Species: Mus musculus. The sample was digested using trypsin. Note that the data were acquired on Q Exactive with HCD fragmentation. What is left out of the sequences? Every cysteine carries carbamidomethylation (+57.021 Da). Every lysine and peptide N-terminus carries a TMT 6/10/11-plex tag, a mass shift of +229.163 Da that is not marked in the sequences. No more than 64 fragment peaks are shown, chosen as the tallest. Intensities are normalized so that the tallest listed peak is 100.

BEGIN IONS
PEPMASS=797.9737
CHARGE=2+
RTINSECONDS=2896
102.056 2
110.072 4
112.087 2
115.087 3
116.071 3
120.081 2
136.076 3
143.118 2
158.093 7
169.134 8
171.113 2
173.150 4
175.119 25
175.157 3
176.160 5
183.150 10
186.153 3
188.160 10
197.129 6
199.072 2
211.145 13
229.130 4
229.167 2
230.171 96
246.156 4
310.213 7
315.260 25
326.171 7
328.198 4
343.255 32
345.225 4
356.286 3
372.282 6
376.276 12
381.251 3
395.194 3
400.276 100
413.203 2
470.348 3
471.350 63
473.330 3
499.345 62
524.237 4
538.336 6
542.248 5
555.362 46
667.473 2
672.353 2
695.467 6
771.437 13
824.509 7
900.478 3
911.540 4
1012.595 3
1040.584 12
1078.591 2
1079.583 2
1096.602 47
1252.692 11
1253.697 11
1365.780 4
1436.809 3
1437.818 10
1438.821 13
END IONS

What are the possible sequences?
1. LGVPVESEPIVAR [0.99]

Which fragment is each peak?
- y1, 175.119
- y2, 246.156
- y3, 345.225
- y5, 555.362
- y7, 771.437
- y8, 900.478
- y10, 1096.602
- y12, 1252.692
- b1, 343.255
- b2, 400.276
- b3, 499.345
- b5, 695.467
- b6, 824.509
- b7, 911.540
- b8, 1040.584
- y1-NH3, 158.093
- y2-NH3, 229.130
- y3-NH3, 328.198
- y5-NH3, 538.336
- y10-H2O, 1078.591
- y10-NH3, 1079.583
- a1, 315.260
- a2, 372.282
- a3, 471.350
- a5, 667.473
- a8, 1012.595
- int. VA-CO, 143.118
- int. VP-CO, 169.134
- int. VA, 171.113
- int. PI-CO, 183.150
- int. VP, 197.129
- int. PI, 211.145
- int. PIV, 310.213
- int. PVE, 326.171
- int. PIVA, 381.251
- int. PVES, 413.203
- int. PVESE, 542.248
- imm. E, 102.056
- imm. R-NH3, 112.087
- intact tag, 230.171
- y12 iso1, 1253.697

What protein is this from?
Titin (Ttn, A2ASS6), residues 31011 to 31023.

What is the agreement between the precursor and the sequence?
Theory gives m/z 797.9719; the error is then +2.2 ppm.

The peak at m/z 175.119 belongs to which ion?
The peak at m/z 175.119 is the ion y1, which here means the last residue (R), charge 1+.